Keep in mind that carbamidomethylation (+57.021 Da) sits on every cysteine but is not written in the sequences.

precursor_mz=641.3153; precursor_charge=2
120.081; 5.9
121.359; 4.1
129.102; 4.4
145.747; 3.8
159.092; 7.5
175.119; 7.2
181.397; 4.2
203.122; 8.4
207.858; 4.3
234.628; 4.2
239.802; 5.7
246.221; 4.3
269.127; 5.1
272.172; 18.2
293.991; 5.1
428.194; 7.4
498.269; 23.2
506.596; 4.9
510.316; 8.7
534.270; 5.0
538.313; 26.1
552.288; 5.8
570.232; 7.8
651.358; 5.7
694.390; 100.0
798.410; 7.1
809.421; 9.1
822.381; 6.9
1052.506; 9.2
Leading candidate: QTGWDPVPEPR, very high, 99%
PTMs: none; Formula: C57H84N16O18; Error: +0.9 ppm; Bond coverage: 6 of 10; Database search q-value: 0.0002; Source protein: Uncharacterized protein LOC113504249 (LOC113504249, A0A7E5WNC8); Position in protein: 3837-3847; Stretches of unproven order: Q1-T2, G3-W4, P6-V7, P8-E9
Peak assignments:
120.081; 5.9 [unknown]
121.359; 4.1 [unknown]
129.102; 4.4 [unknown]
145.747; 3.8 [unknown]
159.092; 7.5 [imm. W]
175.119; 7.2 [y1]
181.397; 4.2 [unknown]
203.122; 8.4 [unknown]
207.858; 4.3 [unknown]
234.628; 4.2 [unknown]
239.802; 5.7 [unknown]
246.221; 4.3 [unknown]
269.127; 5.1 [b3-H2O]
272.172; 18.2 [y2]
293.991; 5.1 [unknown]
428.194; 7.4 [unknown]
498.269; 23.2 [y4]
506.596; 4.9 [unknown]
510.316; 8.7 [unknown]
534.270; 5.0 [unknown]
538.313; 26.1 [unknown]
552.288; 5.8 [unknown]
570.232; 7.8 [b5-H2O]
651.358; 5.7 [unknown]
694.390; 100.0 [y6]
798.410; 7.1 [unknown]
809.421; 9.1 [y7]
822.381; 6.9 [unknown]
1052.506; 9.2 [y9]

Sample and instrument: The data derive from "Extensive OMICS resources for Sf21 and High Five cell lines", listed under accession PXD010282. The study's record names Spodoptera frugiperda and Trichoplusia ni. Recorded for this sample: strain: High Five; material: cells; extract: tryptic peptides, high pH reversed-phase prefractionated; method: MaxQuant Andromeda peak list, HCD FTMS. The proteins had been digested by trypsin. The peak lists were processed by MaxQuant, which moves fragments of known charge to their 1+ m/z.